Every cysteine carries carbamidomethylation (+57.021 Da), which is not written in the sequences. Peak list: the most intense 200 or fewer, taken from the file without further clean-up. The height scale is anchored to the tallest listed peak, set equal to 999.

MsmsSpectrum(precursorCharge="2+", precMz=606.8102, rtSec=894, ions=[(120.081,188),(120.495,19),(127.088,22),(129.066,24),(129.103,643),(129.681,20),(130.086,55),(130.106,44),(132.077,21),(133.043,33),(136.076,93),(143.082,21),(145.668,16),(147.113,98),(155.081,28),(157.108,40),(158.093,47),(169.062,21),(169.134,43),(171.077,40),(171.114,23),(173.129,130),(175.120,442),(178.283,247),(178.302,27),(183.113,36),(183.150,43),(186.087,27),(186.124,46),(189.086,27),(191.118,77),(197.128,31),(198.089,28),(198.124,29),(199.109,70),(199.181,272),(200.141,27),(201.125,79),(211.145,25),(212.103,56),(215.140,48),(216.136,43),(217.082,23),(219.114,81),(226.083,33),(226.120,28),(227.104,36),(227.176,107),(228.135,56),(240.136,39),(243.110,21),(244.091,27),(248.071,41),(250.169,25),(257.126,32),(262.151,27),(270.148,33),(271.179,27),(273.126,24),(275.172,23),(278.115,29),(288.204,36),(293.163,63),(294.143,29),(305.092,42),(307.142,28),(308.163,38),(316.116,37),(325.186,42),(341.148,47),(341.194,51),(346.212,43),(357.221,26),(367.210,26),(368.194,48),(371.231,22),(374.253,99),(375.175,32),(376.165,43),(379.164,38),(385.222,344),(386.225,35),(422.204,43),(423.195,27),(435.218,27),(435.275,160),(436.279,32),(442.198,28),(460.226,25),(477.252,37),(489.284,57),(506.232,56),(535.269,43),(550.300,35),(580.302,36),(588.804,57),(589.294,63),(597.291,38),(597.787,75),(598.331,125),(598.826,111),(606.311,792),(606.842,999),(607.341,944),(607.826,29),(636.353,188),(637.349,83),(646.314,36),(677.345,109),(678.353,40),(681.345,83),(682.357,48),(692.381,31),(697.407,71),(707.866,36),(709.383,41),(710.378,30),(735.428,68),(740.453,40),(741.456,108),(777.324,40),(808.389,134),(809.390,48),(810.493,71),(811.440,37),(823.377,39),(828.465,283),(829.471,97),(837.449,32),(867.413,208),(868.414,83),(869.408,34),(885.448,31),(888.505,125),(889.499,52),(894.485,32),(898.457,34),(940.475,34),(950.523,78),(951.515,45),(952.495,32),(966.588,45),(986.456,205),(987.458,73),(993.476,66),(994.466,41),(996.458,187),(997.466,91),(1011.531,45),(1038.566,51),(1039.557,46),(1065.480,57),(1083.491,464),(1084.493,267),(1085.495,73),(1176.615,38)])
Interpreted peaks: y1 147.113, y2 275.172, y3 346.212, y4 477.252, y7 823.377, y8 986.456, b2 227.176, b7 867.413, y1-H2O 129.103, y1-NH3 130.086, y4-NH3 460.226, a2 199.181, imm. Y 136.076, y1-H2O 13C 130.106, b7 13C 868.414, y8 13C 987.458
Candidate peptides:
- IIYNTMMAQK - probable
Mods: none
Formula: C53H89N13O15S2
Calculated monoisotopic mass: 1211.6043 Da
Matched intensity: 15%
Bonds covered: 6 of 9
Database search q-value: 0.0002
Species: Mus musculus
Measured neutral mass: 1211.606 Da
Residues whose order the peaks leave open: N4-M6

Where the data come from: Organism(s): Mus musculus. Recorded for this sample: material: chromatoid body from testis; genotype: Smg6 germ-cell conditional knockout (Ngn3-Cre); extract: DDX4 immunoprecipitation (chromatoid body isolation). Proteins were subjected to digestion with trypsin. Precursors were fragmented using HCD; instrument: LTQ Orbitrap Elite.